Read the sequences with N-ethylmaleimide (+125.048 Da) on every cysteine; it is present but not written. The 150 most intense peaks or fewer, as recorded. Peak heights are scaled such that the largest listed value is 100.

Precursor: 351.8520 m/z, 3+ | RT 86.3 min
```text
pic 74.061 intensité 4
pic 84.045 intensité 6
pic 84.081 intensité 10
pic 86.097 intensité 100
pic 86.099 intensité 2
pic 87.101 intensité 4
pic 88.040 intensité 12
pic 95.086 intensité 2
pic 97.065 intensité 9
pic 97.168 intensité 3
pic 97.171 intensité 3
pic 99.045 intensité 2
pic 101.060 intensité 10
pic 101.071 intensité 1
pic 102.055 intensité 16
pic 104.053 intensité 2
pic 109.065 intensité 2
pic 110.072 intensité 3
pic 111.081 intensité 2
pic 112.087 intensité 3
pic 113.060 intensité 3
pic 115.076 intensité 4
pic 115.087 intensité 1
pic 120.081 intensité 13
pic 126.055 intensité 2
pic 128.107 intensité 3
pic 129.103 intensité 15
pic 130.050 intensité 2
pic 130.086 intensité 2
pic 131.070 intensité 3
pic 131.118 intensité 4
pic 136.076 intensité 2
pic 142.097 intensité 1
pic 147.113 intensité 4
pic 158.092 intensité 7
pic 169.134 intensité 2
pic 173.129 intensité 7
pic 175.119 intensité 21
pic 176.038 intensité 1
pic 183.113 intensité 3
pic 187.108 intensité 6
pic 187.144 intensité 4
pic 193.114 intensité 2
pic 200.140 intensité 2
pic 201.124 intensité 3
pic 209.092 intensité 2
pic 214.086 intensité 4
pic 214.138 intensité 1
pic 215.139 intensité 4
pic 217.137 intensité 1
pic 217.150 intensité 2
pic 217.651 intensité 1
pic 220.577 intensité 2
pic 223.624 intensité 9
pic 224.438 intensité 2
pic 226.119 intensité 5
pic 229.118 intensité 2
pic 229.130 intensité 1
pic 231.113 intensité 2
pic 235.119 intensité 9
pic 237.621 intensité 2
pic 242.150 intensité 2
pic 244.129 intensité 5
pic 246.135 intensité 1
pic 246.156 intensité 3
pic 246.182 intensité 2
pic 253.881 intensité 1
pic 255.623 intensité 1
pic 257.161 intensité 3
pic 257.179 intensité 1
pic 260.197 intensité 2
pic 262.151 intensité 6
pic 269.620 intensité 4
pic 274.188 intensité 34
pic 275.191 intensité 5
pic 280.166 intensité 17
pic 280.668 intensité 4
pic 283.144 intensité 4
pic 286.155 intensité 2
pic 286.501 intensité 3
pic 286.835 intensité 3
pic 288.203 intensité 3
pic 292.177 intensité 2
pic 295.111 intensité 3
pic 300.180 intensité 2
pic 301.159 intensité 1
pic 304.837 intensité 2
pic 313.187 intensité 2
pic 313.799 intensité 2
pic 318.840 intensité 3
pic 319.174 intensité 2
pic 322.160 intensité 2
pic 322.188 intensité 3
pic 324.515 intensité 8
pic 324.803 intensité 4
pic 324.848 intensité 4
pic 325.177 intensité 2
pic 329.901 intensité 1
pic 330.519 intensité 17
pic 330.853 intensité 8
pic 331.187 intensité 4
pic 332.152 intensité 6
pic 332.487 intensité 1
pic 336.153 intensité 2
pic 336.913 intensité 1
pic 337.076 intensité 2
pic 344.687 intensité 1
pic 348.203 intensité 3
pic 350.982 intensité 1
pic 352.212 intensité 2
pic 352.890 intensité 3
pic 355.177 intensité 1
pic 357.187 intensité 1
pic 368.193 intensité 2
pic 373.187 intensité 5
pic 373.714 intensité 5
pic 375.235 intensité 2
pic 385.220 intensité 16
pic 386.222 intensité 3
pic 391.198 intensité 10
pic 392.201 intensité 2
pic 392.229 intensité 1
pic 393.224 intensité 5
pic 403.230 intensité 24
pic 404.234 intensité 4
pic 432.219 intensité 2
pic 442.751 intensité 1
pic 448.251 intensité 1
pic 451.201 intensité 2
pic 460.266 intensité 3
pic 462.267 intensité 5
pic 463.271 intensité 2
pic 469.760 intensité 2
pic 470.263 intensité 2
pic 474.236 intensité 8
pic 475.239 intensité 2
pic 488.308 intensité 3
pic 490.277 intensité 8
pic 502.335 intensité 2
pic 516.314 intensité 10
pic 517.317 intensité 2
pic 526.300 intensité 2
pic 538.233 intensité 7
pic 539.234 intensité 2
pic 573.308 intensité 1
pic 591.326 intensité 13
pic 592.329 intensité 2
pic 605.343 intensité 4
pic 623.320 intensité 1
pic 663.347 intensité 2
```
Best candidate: DKFM(+15.99)IEVR
Match confidence: confident
Modified residues: oxidation on M4
Formula: C46H76N12O14S
Theoretical neutral mass: 1052.5325 Da
Error: +1.6 ppm
Cleavages seen: 7 of 7
Neutral mass: 1052.534 Da
Order not shown by the fragments: none
Fragment ions: 86.097 imm(L/I) | 274.188 y2 | 403.230 y3 | 175.119 y1 | 330.519 p-64(3+) | 385.220 y3-18 | 102.055 imm(E) | 120.081 imm(F) | 88.040 a1 | 84.081 imm(K-17) | 516.314 y4 | 391.198 b3 | 330.853 p-64(3+) 13C | 474.236 b4-64 | 538.233 b4 | 158.092 y1-17 | 84.045 imm(E-18) | 244.129 b2 | 226.119 b2-18 | 275.191 y2 13C | 373.187 b3-18 | 404.234 y3 13C | 331.187 p-64(3+) 13C2 | 87.101 imm(L/I) 13C | 269.620 b4(2+) | 295.111 internal FM(+15.99) | 112.087 imm(R-17) | 201.124 internal EV-28 | 257.161 y2-17 | 386.222 y3-18 13C | 469.760 y7(2+) | 229.118 internal EV | 193.114 y3-18(2+) | 539.234 b4 13C | 663.347 y5 | 517.317 y4 13C | 104.053 imm(M) | 475.239 b4-64 13C | 470.263 y7(2+) 13C | 392.201 b3 13C

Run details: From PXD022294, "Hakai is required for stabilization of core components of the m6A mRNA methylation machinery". Sample from Drosophila melanogaster. Sample conditions: strain: S2R+; material: cells; genotype: control knockdown (lacZ dsRNA). The sample was digested using trypsin. Which instrument and fragmentation? Q Exactive Plus and HCD.